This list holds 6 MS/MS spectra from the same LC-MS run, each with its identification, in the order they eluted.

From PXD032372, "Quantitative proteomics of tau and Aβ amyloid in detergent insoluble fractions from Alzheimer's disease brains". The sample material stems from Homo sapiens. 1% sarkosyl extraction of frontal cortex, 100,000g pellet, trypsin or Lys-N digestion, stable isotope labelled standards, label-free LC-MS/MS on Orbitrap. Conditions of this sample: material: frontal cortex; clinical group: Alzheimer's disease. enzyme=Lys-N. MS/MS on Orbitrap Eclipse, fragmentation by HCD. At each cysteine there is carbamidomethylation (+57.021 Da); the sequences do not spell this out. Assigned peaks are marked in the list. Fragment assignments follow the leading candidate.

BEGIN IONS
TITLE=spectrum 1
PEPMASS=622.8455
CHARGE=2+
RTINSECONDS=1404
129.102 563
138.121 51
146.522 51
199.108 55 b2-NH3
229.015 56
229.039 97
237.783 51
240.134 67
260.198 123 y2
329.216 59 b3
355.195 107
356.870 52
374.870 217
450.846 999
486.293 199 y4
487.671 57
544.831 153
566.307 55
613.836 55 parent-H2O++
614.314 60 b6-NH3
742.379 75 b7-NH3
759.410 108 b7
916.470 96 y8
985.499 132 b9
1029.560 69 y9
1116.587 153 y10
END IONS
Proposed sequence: KSISSQQPEKI (confident)
Source protein: Protein piccolo (PCLO, Q9Y6V0)

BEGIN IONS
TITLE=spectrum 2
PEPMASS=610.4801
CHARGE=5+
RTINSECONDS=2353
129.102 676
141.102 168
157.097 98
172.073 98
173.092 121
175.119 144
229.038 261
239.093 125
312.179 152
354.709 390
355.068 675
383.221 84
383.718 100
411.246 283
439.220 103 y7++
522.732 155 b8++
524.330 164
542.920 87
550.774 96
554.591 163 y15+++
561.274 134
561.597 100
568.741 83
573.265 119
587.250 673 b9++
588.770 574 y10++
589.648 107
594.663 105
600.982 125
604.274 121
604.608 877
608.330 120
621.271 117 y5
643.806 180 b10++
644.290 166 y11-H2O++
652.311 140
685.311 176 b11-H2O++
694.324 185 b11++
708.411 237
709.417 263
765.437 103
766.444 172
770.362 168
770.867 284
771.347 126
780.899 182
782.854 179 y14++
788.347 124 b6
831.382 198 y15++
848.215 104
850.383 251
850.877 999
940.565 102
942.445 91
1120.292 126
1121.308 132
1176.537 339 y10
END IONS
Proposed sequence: KMEFHDQQELTPSTAEPSDQKEKESE (probable)
Source protein: Microtubule-associated protein 2 (MAP2, P11137)

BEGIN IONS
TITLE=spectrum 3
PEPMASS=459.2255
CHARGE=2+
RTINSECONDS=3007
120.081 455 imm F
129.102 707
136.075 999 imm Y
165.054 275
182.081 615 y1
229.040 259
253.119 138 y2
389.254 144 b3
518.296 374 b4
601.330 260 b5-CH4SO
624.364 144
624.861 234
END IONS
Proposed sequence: KLFEM[+15.9949]AY (confident)
Source protein: Stress-70 protein, mitochondrial (HSPA9, P38646)

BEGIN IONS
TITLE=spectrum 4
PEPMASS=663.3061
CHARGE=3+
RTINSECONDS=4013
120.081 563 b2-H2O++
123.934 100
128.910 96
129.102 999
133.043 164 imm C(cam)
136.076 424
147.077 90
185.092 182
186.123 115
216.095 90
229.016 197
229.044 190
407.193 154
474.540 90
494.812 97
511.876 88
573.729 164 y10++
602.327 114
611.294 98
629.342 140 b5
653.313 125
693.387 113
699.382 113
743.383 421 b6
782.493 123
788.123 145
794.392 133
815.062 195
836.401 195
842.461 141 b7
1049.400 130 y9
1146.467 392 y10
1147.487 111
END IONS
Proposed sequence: KQCVINVPSLCGMDHTE (probable)
Source protein: Protein kinase C alpha type (PRKCA, P17252)

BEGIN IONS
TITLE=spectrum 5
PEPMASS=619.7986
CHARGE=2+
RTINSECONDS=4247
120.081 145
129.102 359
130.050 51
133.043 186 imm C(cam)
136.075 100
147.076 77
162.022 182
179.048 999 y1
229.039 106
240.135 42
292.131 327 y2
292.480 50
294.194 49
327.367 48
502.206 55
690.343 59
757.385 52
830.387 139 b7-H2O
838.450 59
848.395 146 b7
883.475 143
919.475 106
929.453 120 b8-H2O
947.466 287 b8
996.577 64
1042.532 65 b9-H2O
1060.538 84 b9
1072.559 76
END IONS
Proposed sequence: KWLM[+15.9949]DGTVLC (probable)
Source protein: Transgelin-3 (TAGLN3, Q9UI15)

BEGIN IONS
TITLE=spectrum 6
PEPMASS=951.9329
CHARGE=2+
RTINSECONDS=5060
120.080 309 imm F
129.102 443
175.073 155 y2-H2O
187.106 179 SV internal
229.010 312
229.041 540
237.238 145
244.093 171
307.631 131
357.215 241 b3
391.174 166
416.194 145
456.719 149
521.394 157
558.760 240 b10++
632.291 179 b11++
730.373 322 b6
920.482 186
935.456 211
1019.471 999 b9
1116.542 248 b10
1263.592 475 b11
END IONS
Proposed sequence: KLDPFESSDPFSSSSVSS (probable)
Source protein: Epidermal growth factor receptor substrate 15-like 1 (EPS15L1, Q9UBC2)